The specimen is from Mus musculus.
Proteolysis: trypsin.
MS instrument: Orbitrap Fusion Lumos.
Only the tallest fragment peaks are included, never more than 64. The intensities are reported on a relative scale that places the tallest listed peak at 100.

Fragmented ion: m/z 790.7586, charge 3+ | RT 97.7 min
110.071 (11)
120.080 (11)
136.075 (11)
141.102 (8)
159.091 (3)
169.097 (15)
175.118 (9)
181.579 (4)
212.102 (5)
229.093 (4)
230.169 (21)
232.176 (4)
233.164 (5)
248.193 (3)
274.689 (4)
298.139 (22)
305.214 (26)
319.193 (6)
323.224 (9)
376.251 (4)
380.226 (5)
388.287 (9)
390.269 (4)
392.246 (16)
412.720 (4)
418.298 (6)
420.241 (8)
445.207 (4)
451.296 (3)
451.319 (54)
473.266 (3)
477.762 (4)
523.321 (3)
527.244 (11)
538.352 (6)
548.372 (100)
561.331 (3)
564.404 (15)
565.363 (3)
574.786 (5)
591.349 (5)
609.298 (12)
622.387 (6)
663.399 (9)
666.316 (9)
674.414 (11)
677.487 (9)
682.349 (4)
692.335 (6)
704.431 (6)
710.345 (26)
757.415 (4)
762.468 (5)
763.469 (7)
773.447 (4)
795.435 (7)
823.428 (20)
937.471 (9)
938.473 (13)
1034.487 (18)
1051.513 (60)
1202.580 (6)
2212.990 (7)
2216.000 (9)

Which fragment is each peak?
y1 451.319
y2 548.372
y2^2 274.689
y3 663.399
y4 762.468
b1 392.246
b3 609.298
b4 710.345
b5 823.428
b6 937.471
b7 1051.513
b4-H2O 692.335
b7-NH3 1034.487
b9-NH3 1202.580
a4 682.349
a5 795.435
PA-CO internal 141.102
PA internal 169.097
NP internal 212.102
NN internal 229.093
PAE internal 298.139
PAEF internal 445.207
immonium F 120.080
cleaved tag 305.214

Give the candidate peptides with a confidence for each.
[TMTpro]-SGC[Carbamidomethyl]TINNPAEFIVDPK[TMTpro]
Assignment confidence: confident

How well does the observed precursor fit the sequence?
Calculation gives m/z 790.7588, hence an error of -0.3 ppm.

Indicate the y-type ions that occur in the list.
y1, y2, y3 and y4.

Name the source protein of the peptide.
Filamin-B (Flnb, Q80X90), residues 658 to 673.

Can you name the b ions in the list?
b1, b3, b4, b5, b6 and b7.